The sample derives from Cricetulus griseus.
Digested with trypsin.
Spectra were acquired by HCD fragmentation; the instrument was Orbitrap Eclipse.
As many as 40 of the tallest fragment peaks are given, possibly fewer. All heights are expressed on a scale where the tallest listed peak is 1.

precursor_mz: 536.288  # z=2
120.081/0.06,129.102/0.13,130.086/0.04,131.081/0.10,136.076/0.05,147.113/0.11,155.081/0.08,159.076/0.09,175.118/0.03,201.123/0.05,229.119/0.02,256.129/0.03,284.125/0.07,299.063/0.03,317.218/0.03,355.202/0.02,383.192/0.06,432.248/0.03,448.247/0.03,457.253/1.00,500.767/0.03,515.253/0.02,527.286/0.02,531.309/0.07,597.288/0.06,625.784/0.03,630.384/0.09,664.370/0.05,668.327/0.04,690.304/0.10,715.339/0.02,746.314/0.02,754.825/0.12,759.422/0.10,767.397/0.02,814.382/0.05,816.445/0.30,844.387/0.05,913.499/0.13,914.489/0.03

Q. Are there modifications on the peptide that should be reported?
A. No modifications to list.

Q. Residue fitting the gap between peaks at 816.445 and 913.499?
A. A residue mass of 97.053, that of proline (P), matches the observed gap of 97.054.

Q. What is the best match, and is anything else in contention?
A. {"ASPGEVVDAVK": "99%"}

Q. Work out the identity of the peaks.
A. 457.253: y9^2 | 816.445: y8 | 129.102: y1-18 | 913.499: y9 | 147.113: y1 | 759.422: y7 | 131.081: a2 | 630.384: y6 | 159.076: b2 | 155.081: int PG | 531.309: y5 | 284.125: int PGE | 597.288: int PGEVVD | 383.192: int PGEV | 201.123: int EV-28 | 130.086: y1-17 | 317.218: y3 | 500.767: y10^2 | 448.247: y9-18^2 | 432.248: y4 | 256.129: b3 | 527.286: precursor-18^2 | 229.119: int EV

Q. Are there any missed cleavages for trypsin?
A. None.

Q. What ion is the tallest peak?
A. The annotation at m/z 457.253 is y9^2, which stands for the last 9 residues (PGEVVDAVK), charge 2+.